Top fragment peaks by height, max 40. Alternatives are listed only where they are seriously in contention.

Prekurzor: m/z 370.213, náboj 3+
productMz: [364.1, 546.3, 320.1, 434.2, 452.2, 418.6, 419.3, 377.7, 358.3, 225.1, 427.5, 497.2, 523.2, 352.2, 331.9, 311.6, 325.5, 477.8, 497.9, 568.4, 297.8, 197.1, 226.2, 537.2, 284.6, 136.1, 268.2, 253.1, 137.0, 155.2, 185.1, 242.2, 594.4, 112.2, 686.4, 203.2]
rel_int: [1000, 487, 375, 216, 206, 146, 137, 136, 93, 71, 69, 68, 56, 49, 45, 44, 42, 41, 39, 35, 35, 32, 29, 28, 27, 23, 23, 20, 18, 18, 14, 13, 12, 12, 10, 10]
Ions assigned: y2 +IK[+8.0142] (268.2), y4 +YH (568.4), y5²⁺ +A (320.1), y6²⁺ +D (377.7), y7²⁺ +L (434.2), b8²⁺ (477.8), b2-NH3 (225.1), b4-H2O (452.2), b5-H2O (523.2), precursor-H2O³⁺ (364.1), imm. Y (136.1)
Proposed sequence: QLLDAYHIK[+8.0142] [99%]
PTMs: a heavy SILAC label on K9
Formula: C45[13C]6H81N11[15N]2O14
Matched intensity: 59%
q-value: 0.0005
Protein: DNA polymerase I (polA, A0A0H3K8Y7)
Protein positions: 92-100
Neutral mass: 1107.617 Da
Order not fixed by the main ion series: Q1-L2, Y6-H7

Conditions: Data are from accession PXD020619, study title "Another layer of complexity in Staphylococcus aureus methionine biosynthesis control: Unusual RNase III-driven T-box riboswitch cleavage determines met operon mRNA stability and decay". The sample was obtained from Staphylococcus aureus subsp. aureus str. Newman. Sample details: strain: Newman; material: cells; medium: chemically defined medium without methionine; treatment: methionine addition after methionine deprivation; dose: 10 mM methionine. Digestion: trypsin. Fragment m/z values are accurate only to about 0.5.